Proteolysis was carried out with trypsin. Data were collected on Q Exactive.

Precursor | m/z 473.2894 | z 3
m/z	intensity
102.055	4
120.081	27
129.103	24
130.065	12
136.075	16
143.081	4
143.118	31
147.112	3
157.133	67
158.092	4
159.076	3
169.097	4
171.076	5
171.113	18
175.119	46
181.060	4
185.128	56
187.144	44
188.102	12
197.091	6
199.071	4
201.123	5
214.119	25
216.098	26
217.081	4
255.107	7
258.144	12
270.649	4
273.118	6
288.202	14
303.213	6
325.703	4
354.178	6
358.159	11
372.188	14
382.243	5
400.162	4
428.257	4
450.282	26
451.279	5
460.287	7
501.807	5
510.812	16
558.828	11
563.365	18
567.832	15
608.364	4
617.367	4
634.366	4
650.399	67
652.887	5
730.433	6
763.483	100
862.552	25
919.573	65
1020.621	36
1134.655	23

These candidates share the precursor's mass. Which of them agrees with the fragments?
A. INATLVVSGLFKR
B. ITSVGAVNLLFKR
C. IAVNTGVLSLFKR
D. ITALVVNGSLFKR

C

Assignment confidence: very strong
Explained peaks: immonium F 120.081 | internal-AV-CO 143.118 | a2+ 157.133 | y1-NH3+ 158.092 | internal-TG 159.076 | internal-AV 171.113 | y1+ 175.119 | b2+ 185.128 | internal-NT-CO 188.102 | internal-LS 201.123 | internal-VN 214.119 | internal-NT 216.098 | internal-NTG-H2O 255.107 | internal-TGV 258.144 | internal-NTG 273.118 | y2+ 303.213 | y5++ 325.703 | internal-VNTG 372.188 | y6++ 382.243 | y3+ 450.282 | y8-H2O++ 451.279 | y8++ 460.287 | y9-H2O++ 501.807 | y9++ 510.812 | y10-H2O++ 558.828 | y4+ 563.365 | y10++ 567.832 | y11-H2O++ 608.364 | y11++ 617.367 | y5+ 650.399 | y12++ 652.887 | y6+ 763.483 | y7+ 862.552 | y8+ 919.573 | y9+ 1020.621 | y10+ 1134.655